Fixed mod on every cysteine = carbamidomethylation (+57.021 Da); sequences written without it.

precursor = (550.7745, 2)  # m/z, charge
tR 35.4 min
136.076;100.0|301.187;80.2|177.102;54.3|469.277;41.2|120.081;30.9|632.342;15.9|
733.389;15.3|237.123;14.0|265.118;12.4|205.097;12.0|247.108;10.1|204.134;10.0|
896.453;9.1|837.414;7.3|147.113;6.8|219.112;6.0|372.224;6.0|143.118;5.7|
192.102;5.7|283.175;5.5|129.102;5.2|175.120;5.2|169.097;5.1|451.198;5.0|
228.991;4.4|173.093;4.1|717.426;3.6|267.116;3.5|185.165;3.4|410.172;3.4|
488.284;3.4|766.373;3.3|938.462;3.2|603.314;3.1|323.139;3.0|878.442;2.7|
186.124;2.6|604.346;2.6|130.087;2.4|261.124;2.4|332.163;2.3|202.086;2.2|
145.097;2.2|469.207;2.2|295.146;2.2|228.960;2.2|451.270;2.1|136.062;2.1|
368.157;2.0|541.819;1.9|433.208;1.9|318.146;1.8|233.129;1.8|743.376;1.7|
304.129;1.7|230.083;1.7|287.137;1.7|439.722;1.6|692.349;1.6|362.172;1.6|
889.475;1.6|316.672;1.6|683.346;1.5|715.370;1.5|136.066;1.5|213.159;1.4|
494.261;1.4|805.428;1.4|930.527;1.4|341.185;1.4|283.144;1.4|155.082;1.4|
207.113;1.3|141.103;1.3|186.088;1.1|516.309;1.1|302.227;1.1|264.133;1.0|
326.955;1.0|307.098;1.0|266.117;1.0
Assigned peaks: 147.113 = y1, 204.134 = y2, 301.187 = y3, 372.224 = y4, 469.277 = y5, 632.342 = y6, 316.672 = y6++, 733.389 = y7, 896.453 = y8, 205.097 = b2, 368.157 = b3, 469.207 = b4, 129.102 = y1-H2O, 130.087 = y1-NH3, 186.124 = y2-H2O, 283.175 = y3-H2O, 715.370 = y7-H2O, 878.442 = y8-H2O, 439.722 = y8-H2O++, 451.198 = b4-H2O, 177.102 = a2, 141.103 = internal-PA-CO, 155.082 = internal-PG, 169.097 = internal-PA, 233.129 = internal-YP-CO, 237.123 = internal-YT-CO, 247.108 = internal-YT-H2O, 261.124 = internal-YP, 265.118 = internal-YT, 332.163 = internal-YPA, 362.172 = internal-TYP, 433.208 = internal-TYPA, 120.081 = imm F, 136.076 = imm Y
Peptide matches:
1) GFYTYPAPGK (0.99)
Modifications: none
Calculated mass: 1099.5338 Da
Explained intensity: 80%
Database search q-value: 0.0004
Order taken from the database: G1-F2

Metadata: Conditions of this sample: organism: Metallosphaera javensis and Candidatus Micrarchaeota ARM-1; material: whole cells; treatment: co-culture with symbiont ARM-1. Cleavage enzyme: trypsin. The instrument was Orbitrap Exploris 480, and the fragmentation method was HCD.